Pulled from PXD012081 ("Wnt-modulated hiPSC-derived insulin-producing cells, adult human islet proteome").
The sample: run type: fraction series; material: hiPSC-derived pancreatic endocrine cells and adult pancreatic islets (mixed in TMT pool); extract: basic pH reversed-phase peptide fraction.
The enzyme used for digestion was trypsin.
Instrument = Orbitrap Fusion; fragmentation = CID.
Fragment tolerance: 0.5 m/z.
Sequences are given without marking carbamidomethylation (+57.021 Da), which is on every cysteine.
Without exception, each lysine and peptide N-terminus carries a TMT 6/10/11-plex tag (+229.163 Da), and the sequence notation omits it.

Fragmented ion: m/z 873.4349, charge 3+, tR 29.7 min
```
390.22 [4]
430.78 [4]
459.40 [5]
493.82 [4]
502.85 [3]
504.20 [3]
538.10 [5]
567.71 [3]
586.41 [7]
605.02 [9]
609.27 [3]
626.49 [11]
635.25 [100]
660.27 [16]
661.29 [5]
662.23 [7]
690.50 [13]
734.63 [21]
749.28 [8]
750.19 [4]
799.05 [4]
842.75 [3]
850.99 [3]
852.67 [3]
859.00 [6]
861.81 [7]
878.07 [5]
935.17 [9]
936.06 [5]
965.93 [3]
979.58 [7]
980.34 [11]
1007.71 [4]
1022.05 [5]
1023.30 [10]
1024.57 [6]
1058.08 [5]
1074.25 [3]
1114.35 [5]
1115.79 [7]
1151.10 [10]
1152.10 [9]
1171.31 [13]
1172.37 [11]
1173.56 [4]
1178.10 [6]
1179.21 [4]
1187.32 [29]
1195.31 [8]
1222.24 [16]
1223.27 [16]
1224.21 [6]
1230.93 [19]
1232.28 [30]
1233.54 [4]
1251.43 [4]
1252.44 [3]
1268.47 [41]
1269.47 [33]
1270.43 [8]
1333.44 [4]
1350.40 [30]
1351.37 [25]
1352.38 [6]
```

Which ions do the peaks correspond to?
y6	660.27
y8	1074.25
y9	1171.31
y10	1268.47
y10²⁺	635.25
y12²⁺	734.63
y19²⁺	1058.08
b2	504.20
b3	605.02
b4	662.23
b5	749.28
b6	878.07
b9	1151.10
b10	1222.24
b11	1350.40
b15²⁺	980.34
b19²⁺	1187.32
b7 or y16²⁺	935.17
y6 iso1	661.29
b5 iso1	750.19
b9 iso1	1152.10
y9 iso1	1172.37
y10 iso1	1269.47
b11 iso1	1351.37

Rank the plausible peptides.
CNTGSEGSEAQPPGKPSTEAR (confidence 0.99)